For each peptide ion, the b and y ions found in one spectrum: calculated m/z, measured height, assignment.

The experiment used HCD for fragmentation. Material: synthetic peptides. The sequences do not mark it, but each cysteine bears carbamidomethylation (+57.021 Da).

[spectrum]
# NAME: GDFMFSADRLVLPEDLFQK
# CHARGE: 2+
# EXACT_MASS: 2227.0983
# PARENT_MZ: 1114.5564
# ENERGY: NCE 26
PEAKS
147.113,"60" y_1;
275.171,"200" y_2;
320.124,"50" b_3;
422.240,"190" y_3;
451.165,"20" b_4;
535.324,"430" y_4;
598.233,"40" b_5;
650.351,"150" y_5;
679.396,"50" y_11++;
815.944,"40" y_14++;
871.329,"60" b_8;
876.446,"1000" y_7;
889.478,"40" y_15++;
903.940,"50" b_16++;
954.998,"10" y_16++;
977.474,"40" b_17++;
989.530,"320" y_8;
1027.430,"40" b_9;
1028.532,"520" y_17++;
1041.504,"80" b_18++;
1088.599,"40" y_9;
1140.514,"60" b_10;
1201.683,"20" y_10;
1239.583,"310" b_11;
1352.667,"740" b_12;
1357.784,"90" y_11;
1472.811,"10" y_12;
1578.762,"30" b_14;
1693.789,"110" b_15;
1806.873,"20" b_16;
1953.942,"30" b_17

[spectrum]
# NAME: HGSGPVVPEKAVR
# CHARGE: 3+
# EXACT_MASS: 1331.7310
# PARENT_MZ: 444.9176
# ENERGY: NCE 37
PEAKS
175.119,"240" y_1;
195.088,"140" b_2;
218.601,"90" b_5++;
268.135,"10" b_6++;
274.187,"40" y_2;
282.120,"30" b_3;
339.141,"570" b_4;
345.224,"110" y_3;
350.211,"220" y_6++;
436.194,"70" b_5;
473.319,"420" y_4;
526.317,"20" y_10++;
535.262,"640" b_6;
602.362,"300" y_5;
634.331,"70" b_7;
699.415,"1000" y_6;
798.483,"80" y_7

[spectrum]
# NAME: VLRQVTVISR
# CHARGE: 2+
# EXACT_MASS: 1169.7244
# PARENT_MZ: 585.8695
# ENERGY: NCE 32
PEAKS
175.119,"1000" y_1;
213.160,"180" b_2;
262.151,"150" y_2;
349.221,"70" b_6++;
369.261,"390" b_3;
375.235,"80" y_3;
474.303,"90" y_4;
479.793,"90" y_8++;
536.335,"80" y_9++;
575.351,"340" y_5;
596.388,"60" b_5;
674.420,"320" y_6;
697.436,"160" b_6;
796.504,"500" b_7;
802.478,"620" y_7;
909.588,"270" b_8;
996.620,"240" b_9

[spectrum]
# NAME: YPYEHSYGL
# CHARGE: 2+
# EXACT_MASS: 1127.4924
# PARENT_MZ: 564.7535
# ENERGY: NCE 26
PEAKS
132.102,"100" y_1;
189.123,"170" y_2;
261.123,"120" b_2;
352.187,"40" y_3;
389.164,"80" b_6++;
424.187,"10" b_3;
434.695,"30" y_7++;
439.219,"20" y_4;
470.695,"60" b_7++;
483.222,"1000" y_8++;
499.206,"130" b_8++;
553.229,"10" b_4;
576.278,"70" y_5;
690.288,"70" b_5;
705.320,"60" y_6;
777.320,"190" b_6;
868.384,"320" y_7;
940.384,"110" b_7;
965.436,"380" y_8;
997.405,"100" b_8

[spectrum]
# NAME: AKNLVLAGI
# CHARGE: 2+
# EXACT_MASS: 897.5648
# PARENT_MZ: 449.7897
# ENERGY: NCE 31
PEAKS
132.102,"710" y_1;
189.123,"1000" y_2;
200.139,"190" b_2;
260.160,"240" y_3;
263.671,"20" b_5++;
314.182,"90" b_3;
320.213,"30" b_6++;
373.245,"90" y_4;
427.266,"180" b_4;
472.313,"20" y_5;
526.335,"250" b_5;
639.419,"220" b_6;
710.456,"110" b_7;
767.477,"120" b_8

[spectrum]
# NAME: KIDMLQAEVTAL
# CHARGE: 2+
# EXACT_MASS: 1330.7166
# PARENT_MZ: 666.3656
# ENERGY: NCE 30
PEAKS
132.102,"470" y_1;
203.139,"700" y_2;
242.186,"50" b_2;
304.187,"310" y_3;
357.213,"100" b_3;
365.202,"90" b_6++;
400.720,"170" b_7++;
403.255,"70" y_4;
465.242,"310" b_8++;
488.254,"130" b_4;
514.776,"80" b_9++;
565.300,"370" b_10++;
600.818,"100" b_11++;
601.338,"390" b_5;
729.396,"430" b_6;
731.393,"40" y_7;
800.433,"480" b_7;
929.476,"1000" b_8;
1028.544,"590" b_9;
1129.592,"250" b_10;
1200.629,"100" b_11

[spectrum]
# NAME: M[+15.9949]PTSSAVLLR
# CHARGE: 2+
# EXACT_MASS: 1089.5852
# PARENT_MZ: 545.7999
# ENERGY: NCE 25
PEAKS
175.119,"192" y_1;
245.095,"1000" b_2;
288.203,"231" y_2;
346.143,"154" b_3;
401.287,"692" y_3;
433.175,"77" b_4;
472.282,"461" y_9++;
500.355,"423" y_4;
571.393,"346" y_5;
658.425,"500" y_6;
690.313,"38" b_7;
745.457,"731" y_7;
846.504,"846" y_8;
943.557,"423" y_9

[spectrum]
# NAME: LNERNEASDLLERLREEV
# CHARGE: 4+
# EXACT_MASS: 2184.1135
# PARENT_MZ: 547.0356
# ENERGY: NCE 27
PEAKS
228.134,"50" b_2;
378.685,"70" b_6++;
414.204,"50" b_7++;
453.581,"20" y_11+++;
515.233,"10" b_9++;
522.296,"40" y_8++;
578.838,"80" y_9++;
610.322,"50" y_15+++;
636.351,"120" y_10++;
653.336,"470" y_16+++;
679.867,"580" y_11++;
691.350,"1000" y_17+++;
715.386,"180" y_12++;
756.363,"30" b_6;
779.907,"10" y_13++;
827.401,"10" b_7

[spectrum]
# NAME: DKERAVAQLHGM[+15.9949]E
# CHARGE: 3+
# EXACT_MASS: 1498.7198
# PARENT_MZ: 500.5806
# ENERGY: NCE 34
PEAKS
148.060,"1000" y_1;
244.129,"185" b_2;
265.140,"231" b_4++;
295.096,"338" y_2;
300.659,"354" b_5++;
350.193,"662" b_6++;
352.117,"323" y_3;
365.663,"31" y_6++;
373.172,"62" b_3;
385.711,"308" b_7++;
401.182,"46" y_7++;
449.741,"338" b_8++;
489.176,"323" y_4;
506.283,"215" b_9++;
529.273,"62" b_4;
564.285,"139" y_10++;
574.812,"338" b_10++;
600.310,"139" b_5;
602.260,"200" y_5;
603.323,"415" b_11++;
628.806,"662" y_11++;
676.841,"200" b_12++;
692.854,"46" y_12++;
699.378,"139" b_6;
730.319,"92" y_6;
770.416,"123" b_7;
801.356,"215" y_7;
898.474,"123" b_8;
1011.558,"154" b_9

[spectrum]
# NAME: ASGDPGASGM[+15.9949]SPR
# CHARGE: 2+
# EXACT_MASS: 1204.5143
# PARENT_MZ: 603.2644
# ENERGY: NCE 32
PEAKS
159.076,"160" b_2;
216.098,"20" b_3;
272.172,"20" y_2;
331.125,"170" b_4;
359.204,"30" y_3;
428.178,"20" b_5;
438.206,"1000" y_9++;
485.199,"30" b_6;
495.719,"30" y_10++;
556.236,"40" b_7;
563.261,"80" y_5;
643.268,"10" b_8;
650.293,"180" y_6;
721.330,"80" y_7;
778.351,"180" y_8;
875.404,"440" y_9;
990.431,"10" y_10;
1047.452,"20" y_11